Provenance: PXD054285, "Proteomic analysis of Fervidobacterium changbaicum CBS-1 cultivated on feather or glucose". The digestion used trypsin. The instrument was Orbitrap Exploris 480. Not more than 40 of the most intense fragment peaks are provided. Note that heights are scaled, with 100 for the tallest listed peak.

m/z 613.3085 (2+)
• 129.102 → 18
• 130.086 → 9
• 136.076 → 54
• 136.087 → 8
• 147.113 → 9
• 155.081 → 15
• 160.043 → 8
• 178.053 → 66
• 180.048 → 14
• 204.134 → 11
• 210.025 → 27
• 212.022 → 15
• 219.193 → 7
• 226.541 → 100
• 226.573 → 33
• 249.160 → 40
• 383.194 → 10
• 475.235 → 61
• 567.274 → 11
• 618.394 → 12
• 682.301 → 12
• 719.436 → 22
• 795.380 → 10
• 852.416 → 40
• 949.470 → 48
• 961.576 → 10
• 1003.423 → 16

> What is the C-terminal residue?
Lysine, symbol K.

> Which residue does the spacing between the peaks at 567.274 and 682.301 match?
gap=115.027; residue=aspartate (D); residue mass=115.027

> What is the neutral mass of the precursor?
Mass (neutral) 1224.602 Da, computed as (m/z − 1.00728) × 2.

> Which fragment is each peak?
[(147.113, "y1"), (204.134, "y2"), (567.274, "y5"), (682.301, "y6"), (795.380, "y7"), (852.416, "y8"), (949.470, "y9"), (475.235, "y9(2+)"), (129.102, "y1-H2O"), (130.086, "y1-NH3"), (249.160, "a2"), (155.081, "internal PG"), (383.194, "internal PGLD"), (136.076, "immonium Y")]

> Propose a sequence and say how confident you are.
#1 LYPGLDEAYGK (prob. 99%)

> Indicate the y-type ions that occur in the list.
y1, y2, y5, y6, y7, y8 and y9.